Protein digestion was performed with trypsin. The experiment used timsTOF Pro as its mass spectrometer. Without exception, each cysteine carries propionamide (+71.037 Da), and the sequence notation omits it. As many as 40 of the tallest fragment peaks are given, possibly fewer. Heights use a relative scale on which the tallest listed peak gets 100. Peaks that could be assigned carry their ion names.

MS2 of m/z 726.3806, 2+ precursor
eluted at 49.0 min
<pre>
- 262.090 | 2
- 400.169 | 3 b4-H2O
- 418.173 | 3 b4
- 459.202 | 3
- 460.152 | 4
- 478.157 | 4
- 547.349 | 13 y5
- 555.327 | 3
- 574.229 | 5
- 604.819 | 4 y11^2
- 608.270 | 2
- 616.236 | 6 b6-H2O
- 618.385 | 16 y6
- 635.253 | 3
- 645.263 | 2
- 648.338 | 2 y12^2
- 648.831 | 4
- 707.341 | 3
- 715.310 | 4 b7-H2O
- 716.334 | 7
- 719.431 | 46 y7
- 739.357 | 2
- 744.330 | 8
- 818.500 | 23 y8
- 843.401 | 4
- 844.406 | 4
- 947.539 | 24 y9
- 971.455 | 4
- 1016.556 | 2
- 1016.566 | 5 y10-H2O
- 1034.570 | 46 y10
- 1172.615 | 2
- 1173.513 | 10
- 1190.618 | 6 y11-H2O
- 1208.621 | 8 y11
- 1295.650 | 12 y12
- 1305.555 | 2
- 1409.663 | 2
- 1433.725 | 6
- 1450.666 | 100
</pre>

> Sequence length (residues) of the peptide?
Peptide length = 14 residues.

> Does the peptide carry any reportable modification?
No modification to report.

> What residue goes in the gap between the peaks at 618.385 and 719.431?
The spacing of 101.046 matches threonine (T), whose residue mass is 101.048.

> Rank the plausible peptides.
GVSCSEVTASSLIK (0.99)

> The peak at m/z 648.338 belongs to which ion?
The peak at m/z 648.338 is the ion y12^2, which here means the last 12 residues (SCSEVTASSLIK), charge 2+.

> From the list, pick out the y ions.
y5, y6, y7, y8, y9, y10, y11 and y12.

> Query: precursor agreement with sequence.
A theoretical m/z of 726.3741 puts the error at +8.9 ppm.

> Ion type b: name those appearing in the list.
b4.